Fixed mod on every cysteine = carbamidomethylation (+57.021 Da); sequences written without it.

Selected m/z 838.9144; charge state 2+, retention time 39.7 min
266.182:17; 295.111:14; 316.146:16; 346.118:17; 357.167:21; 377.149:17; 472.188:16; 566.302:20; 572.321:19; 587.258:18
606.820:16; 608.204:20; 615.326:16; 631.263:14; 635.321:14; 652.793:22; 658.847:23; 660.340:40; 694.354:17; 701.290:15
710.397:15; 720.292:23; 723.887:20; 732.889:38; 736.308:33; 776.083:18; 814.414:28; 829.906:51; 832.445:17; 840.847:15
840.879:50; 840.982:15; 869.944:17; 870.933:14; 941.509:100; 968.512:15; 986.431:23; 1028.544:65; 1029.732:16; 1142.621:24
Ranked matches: unassigned

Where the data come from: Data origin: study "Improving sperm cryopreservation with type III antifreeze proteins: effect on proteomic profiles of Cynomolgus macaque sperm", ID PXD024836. The sample: organism: Macaca fascicularis; material: sperm. Peptides were generated by digestion with trypsin. The experiment used timsTOF Pro as its mass spectrometer.